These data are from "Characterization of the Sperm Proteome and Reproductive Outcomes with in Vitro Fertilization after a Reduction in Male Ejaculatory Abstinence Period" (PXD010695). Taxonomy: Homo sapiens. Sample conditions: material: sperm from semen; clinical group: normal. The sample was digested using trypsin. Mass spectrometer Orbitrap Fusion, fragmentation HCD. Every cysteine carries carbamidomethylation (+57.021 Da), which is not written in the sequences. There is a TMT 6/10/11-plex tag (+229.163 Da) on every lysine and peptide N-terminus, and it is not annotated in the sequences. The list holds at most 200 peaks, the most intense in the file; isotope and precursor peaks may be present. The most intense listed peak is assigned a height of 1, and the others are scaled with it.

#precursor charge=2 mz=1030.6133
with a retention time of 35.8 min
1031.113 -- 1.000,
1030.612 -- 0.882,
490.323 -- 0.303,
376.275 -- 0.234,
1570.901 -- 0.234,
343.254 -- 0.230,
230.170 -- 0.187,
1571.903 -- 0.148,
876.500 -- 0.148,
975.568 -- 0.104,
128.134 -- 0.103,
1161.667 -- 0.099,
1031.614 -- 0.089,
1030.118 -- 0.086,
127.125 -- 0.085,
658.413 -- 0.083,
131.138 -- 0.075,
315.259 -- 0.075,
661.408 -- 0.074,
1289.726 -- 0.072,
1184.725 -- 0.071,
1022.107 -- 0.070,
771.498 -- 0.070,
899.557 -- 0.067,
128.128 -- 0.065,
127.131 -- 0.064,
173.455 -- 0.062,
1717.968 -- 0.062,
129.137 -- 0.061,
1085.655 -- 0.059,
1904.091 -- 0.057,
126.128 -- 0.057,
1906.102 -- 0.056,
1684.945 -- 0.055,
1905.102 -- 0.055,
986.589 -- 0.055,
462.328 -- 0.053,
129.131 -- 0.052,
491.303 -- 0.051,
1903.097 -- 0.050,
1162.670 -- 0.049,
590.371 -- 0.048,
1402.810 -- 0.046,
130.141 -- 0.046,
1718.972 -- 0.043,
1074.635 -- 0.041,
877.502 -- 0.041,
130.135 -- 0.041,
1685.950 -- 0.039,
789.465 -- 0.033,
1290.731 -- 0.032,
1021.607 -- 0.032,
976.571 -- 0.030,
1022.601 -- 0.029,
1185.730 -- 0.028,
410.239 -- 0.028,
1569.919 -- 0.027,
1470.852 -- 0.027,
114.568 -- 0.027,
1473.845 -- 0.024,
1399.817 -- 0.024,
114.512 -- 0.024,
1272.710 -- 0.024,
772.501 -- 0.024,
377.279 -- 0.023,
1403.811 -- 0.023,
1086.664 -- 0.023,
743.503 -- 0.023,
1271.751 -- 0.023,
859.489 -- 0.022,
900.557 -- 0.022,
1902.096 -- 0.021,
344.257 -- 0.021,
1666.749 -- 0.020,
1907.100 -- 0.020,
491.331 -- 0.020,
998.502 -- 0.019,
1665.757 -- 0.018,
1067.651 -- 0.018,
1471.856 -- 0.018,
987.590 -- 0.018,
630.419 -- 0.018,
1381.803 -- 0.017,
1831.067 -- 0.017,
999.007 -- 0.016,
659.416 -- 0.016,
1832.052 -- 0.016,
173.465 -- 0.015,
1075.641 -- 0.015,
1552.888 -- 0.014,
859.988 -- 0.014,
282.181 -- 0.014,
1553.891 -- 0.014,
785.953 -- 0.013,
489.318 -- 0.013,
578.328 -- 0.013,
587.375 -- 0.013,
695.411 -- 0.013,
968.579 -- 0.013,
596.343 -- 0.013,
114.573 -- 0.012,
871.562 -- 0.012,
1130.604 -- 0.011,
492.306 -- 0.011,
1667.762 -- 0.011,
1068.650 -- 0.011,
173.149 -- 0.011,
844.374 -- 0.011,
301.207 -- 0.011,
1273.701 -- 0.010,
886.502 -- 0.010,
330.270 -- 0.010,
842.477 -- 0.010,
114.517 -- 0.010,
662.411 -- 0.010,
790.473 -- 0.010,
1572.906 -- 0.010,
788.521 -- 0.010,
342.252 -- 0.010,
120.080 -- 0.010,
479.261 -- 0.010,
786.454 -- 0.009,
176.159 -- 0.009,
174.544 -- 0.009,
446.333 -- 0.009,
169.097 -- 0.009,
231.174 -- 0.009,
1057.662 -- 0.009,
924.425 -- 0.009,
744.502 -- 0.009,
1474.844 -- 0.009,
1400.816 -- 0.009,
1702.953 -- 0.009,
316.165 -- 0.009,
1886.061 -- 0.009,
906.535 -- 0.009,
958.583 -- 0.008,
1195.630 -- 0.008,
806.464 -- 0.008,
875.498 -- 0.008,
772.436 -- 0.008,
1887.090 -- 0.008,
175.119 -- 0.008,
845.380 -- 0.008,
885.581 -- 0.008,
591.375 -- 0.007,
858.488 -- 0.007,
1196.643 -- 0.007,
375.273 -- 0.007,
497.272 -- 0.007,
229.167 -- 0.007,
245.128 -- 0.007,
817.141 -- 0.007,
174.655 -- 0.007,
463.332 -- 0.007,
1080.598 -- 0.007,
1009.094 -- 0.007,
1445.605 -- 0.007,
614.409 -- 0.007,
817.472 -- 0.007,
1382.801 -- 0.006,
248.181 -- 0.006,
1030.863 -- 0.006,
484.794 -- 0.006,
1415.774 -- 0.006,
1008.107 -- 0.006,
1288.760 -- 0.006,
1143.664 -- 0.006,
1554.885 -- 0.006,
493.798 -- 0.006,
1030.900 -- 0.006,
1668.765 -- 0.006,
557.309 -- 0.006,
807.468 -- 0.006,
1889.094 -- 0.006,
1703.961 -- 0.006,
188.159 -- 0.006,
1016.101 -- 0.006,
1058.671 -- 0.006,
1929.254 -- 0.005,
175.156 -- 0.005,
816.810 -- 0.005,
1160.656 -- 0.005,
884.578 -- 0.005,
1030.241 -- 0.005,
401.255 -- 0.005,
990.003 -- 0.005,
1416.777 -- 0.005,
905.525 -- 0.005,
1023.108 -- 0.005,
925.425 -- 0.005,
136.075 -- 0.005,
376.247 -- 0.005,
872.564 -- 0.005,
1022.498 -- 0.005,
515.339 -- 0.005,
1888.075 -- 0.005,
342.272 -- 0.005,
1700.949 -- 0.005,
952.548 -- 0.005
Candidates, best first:
* LFPALQSVVSQAVDK, probability 99%
Mods: only the fixed ones; Chemical formula: C89[13C]8H160N20[15N]2O26; Calculated mass: 2059.2083 Da; Mass error: +1.8 ppm; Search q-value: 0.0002; Protein's organism: Homo sapiens; Measured neutral mass: 2059.212 Da; Stretches of unproven order: none
Assigned peaks: 1031.113 p++ M+1, 1030.612 p++, 490.323 b2+, 376.275 y1+, 1570.901 y13+, 343.254 b1+, 230.170 cleaved tag, 1571.903 y13+ M+1, 876.500 y6+, 975.568 y7+, 128.134 reporter ion, 1161.667 y9+, 1031.614 p++ M+2, 127.125 reporter ion, 658.413 b4+, 131.138 reporter ion, 315.259 a1+, 661.408 y4+, 1289.726 y10+, 1184.725 b9+, 1022.107 p-NH3++, 771.498 b5+, 899.557 b6+, 128.128 reporter ion, 127.131 reporter ion, 1717.968 y14+, 129.137 reporter ion, 1085.655 b8+, 126.128 reporter ion, 1684.945 b14+, 986.589 b7+, 462.328 a2+, 129.131 reporter ion, 491.303 y2+, 1162.670 y9+ M+1, 590.371 y3+, 1402.810 y11+, 130.141 reporter ion, 1718.972 y14+ M+1, 1074.635 y8+, 877.502 y6+ M+1, 130.135 reporter ion, 1685.950 b14+ M+1, 789.465 y5+, 1290.731 y10+ M+1, 1021.607 p-H2O++, 976.571 y7+ M+1, 1022.601 p-NH3++ M+1, 1185.730 b9+ M+1, 410.239 int. PALQ, 1569.919 b13+, 1470.852 b12+, 1473.845 y12+, 1399.817 b11+, 1272.710 y10-NH3+, 772.501 b5+ M+1, 377.279 y1+ M+1, 1403.811 y11+ M+1, 1086.664 b8+ M+1, 743.503 a5+, 1271.751 b10+, 859.489 y14++, 900.557 b6+ M+1, 344.257 b1+ M+1, 1067.651 b8-H2O+, 1471.856 b12+ M+1, 987.590 b7+ M+1, 630.419 a4+, 1381.803 b11-H2O+, 659.416 b4+ M+1, 1075.641 y8+ M+1, 1552.888 b13-NH3+, 859.988 y14++ M+1, 282.181 int. PAL, 1553.891 b13-NH3+ M+1, 785.953 y13++, 587.375 b3+, 968.579 b7-H2O+, 596.343 int. PALQSV, 871.562 a6+, 492.306 y2+ M+1, 1068.650 b8-H2O+ M+1, 662.411 y4+ M+1, 790.473 y5+ M+1, 1572.906 y13+ M+2, 120.080 immonium F, 786.454 y13++ M+1, 169.097 int. PA, 231.174 cleaved tag M+1, 1057.662 a8+, 744.502 a5+ M+1, 1474.844 y12+ M+1, 1400.816 b11+ M+1, 316.165 int. FPA, 772.436 y5-NH3+, 591.375 y3+ M+1, 858.488 y6-H2O+, 497.272 int. PALQS, 245.128 int. FP, 463.332 a2+ M+1, 1382.801 b11-H2O+ M+1, 1143.664 y9-H2O+, 1554.885 b13-NH3+ M+2, 1058.671 a8+ M+1, 1023.108 p-NH3++ M+2, 872.564 a6+ M+1, 1700.949 y14-NH3+